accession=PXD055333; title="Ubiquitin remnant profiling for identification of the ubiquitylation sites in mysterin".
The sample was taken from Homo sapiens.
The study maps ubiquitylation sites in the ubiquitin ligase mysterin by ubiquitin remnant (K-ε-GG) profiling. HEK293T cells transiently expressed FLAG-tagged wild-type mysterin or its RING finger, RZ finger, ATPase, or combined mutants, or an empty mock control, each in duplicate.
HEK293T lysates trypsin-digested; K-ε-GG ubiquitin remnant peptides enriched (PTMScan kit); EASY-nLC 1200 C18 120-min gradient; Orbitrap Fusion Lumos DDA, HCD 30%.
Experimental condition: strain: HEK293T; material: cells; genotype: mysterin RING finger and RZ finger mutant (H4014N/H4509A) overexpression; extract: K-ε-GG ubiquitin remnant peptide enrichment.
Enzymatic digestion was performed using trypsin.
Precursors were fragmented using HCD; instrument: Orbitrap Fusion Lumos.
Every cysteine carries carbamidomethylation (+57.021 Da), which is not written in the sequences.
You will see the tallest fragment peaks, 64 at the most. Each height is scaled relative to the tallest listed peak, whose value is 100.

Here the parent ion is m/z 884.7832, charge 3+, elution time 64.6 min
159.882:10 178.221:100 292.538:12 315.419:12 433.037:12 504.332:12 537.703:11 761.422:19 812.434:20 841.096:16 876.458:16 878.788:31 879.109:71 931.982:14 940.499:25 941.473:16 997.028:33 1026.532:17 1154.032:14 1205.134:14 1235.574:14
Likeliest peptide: QDSSK[GG]LQENLQQLQHSTNQLAK (90%)
PTMs: a diglycine remnant of ubiquitin on K5
Chemical formula: C109H182N36O41
Theoretical neutral mass: 2651.3263 Da
Mass error: +0.5 ppm
Intensity explained: 49%
Bond coverage: 6 of 21
Protein: Syntaxin-12 (STX12, Q86Y82)
Observed mass: 2651.328 Da
Order not shown by the fragments: Q1-D2, S3-K5, E8-L13, Q14-H15, S16-K22
Peak assignments: y7 at 761.422, y9 at 1026.532, y15++ at 876.458, y16++ at 940.499, y17++ at 997.028, y20++ at 1205.134, y16-NH3++ at 931.982, precursor-H2O+++ at 878.788, precursor-NH3+++ at 879.109